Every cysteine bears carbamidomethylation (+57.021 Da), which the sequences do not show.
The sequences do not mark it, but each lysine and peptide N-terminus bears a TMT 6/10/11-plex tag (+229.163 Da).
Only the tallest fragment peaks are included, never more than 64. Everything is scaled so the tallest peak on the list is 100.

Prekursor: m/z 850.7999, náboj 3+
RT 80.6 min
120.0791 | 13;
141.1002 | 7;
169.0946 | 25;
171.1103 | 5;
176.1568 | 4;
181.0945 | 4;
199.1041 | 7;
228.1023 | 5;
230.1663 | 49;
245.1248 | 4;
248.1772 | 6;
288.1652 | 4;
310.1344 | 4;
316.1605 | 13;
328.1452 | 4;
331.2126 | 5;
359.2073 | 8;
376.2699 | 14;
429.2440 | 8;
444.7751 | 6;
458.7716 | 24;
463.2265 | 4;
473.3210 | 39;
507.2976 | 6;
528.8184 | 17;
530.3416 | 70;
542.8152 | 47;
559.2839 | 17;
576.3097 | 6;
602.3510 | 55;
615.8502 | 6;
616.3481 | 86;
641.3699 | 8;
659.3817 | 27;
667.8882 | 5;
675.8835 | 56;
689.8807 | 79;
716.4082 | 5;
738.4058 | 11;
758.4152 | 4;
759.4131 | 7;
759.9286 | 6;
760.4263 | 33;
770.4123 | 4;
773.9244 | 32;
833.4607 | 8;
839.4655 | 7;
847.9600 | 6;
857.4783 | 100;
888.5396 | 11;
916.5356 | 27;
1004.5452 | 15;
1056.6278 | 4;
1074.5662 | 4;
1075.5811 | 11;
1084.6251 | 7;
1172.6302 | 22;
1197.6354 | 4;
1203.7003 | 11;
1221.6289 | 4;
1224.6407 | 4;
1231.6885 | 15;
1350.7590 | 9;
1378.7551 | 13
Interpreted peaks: {"y1+ +K": 376.2699, "y2+ +P": 473.3210, "y3+ +G": 530.3416, "y4+ +E": 659.3817, "y5+ +T": 760.4263, "y6+ +P": 857.4783, "y6++": 429.2440, "y7+ +F": 1004.5452, "y8+ +A": 1075.5811, "y9+ +P": 1172.6302, "b1+ +E": 359.2073, "b3+ +AE": 559.2839, "b4+ +K": 916.5356, "b4++": 458.7716, "b5++ +P": 507.2976, "b6+ +A": 1084.6251, "b6++": 542.8152, "b7+ +F": 1231.6885, "b7++": 616.3481, "b8+ +F": 1378.7551, "b8++": 689.8807, "b9++ +P": 738.4058, "b10++ +A": 773.9244, "y4-H2O+": 641.3699, "y6-H2O+": 839.4655, "a1+": 331.2126, "a4+": 888.5396, "a6+": 1056.6278, "a7+": 1203.7003, "a8+": 1350.7590, "int(PA-CO)": 141.1002, "int(PA)": 169.0946, "int(PT-CO)": 171.1103, "int(PT-H2O)": 181.0945, "int(PT)": 199.1041, "int(FP)": 245.1248, "int(PTE-H2O)": 310.1344, "int(PAF)": 316.1605, "int(PTE)": 328.1452, "int(PAFF)": 463.2265, "Imm-F": 120.0791, "whole tag": 230.1663}
Sequence: EAEKPAFFPAFPTEGPK - firm
Formula: C113[13C]12H187N22[15N]3O31; Calculated monoisotopic mass: 2549.4138 Da; Intensity explained: 80%; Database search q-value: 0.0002; Organism: Mus musculus; Measured neutral mass: 2549.378 Da; Order not shown by the fragments: A2-E3

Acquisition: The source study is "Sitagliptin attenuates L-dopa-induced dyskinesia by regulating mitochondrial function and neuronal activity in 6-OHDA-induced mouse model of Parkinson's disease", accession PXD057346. Species sampled: Mus musculus. Recorded for this sample: run type: fraction series; material: striatum; mixed conditions: vehicle + L-dopa and sitagliptin + L-dopa; fraction: fraction 09. Proteolysis was carried out with trypsin. MS instrument: Orbitrap Exploris 240 | fragmentation: HCD.